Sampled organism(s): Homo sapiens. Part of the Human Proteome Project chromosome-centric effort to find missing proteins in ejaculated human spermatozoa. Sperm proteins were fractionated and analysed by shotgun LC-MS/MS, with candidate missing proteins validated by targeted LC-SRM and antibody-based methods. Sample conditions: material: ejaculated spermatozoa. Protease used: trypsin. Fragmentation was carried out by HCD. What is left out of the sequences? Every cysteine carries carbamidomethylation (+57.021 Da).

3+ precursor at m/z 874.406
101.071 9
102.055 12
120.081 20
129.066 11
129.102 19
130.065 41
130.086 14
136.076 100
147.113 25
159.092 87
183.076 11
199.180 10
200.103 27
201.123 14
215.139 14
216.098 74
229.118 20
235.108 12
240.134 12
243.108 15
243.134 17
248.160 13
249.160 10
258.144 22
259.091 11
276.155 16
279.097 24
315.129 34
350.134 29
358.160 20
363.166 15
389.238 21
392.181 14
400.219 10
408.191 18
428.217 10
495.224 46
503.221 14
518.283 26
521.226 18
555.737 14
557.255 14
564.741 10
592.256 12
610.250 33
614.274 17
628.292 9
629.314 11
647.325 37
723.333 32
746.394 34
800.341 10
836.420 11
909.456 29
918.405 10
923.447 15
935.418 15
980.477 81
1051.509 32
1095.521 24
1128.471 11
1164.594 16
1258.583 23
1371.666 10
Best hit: TNFSATANQWEIYDAYVEELEK
Certainty: 99%
Modifications: none | Formula: C118H169N27O41 | Share of listed intensity explained: 60% | From protein: Dynein axonemal intermediate chain 1 (DNAI1, Q9UI46) | Organism: Homo sapiens | Observed mass: 2620.196 Da | Stretches of unproven order: T1-N2, S4-Q9, W10-E11, D14-A15
What each peak is:
m/z 147.11: y1
m/z 276.16: y2
m/z 389.24: y3
m/z 518.28: y4
m/z 647.33: y5
m/z 746.39: y6
m/z 909.46: y7
m/z 1095.52: y9
m/z 1258.58: y10
m/z 1371.67: y11
m/z 216.10: b2
m/z 363.17: b3
m/z 935.42: b9
m/z 129.10: y1-H2O
m/z 130.09: y1-NH3
m/z 258.14: y2-H2O
m/z 629.31: y5-H2O
m/z 503.22: b5-H2O
m/z 201.12: internal-VE-CO
m/z 215.14: internal-EI-CO
m/z 229.12: internal-VE
m/z 235.11: internal-FS
m/z 243.11: internal-NQ
m/z 243.13: internal-EI
m/z 259.09: internal-EE
m/z 279.10: internal-YD
m/z 350.13: internal-YDA
m/z 358.16: internal-VEE
m/z 392.18: internal-IYD
m/z 521.23: internal-EIYD
m/z 101.07: immonium Q
m/z 102.06: immonium E
m/z 120.08: immonium F
m/z 136.08: immonium Y
m/z 159.09: immonium W
Likely also present: AQDIEAGDGTTSVVIIAGSLLDSCTK, charge 3, m/z 874.44; its peaks: b2 200.10, y2 248.16, b3 315.13, y3 408.19, y4 495.22, b5 557.26, y5 610.25, b6 628.29, y6 723.33, b8 800.34, y7 836.42, y8 923.45, y9 980.48, y10 1051.51, y11 1164.59